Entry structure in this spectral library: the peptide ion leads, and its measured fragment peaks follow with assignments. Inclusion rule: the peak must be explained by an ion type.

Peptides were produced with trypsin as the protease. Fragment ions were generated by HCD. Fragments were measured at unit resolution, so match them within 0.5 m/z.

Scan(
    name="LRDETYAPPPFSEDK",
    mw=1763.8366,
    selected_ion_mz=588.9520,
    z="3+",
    moz=[136.1, 147.0, 410.1, 458.6, 478.1, 514.1, 576.1, 615.3, 722.3, 723.2, 778.3, 819.3, 820.4, 849.3, 916.4, 917.4],
    intensity=[0.60, 0.63, 0.39, 0.23, 0.18, 0.25, 0.23, 0.29, 0.51, 0.20, 0.49, 1.00, 0.32, 0.61, 0.43, 0.16],
    ion=["Y immonium", "y1", "y7++", "y8++", "y4", "b4", "y10++", "b5", "y6", "y6 isotope", "b6", "y7", "y7 isotope", "b7", "y8", "y8 isotope"]
)
Conf.: 99%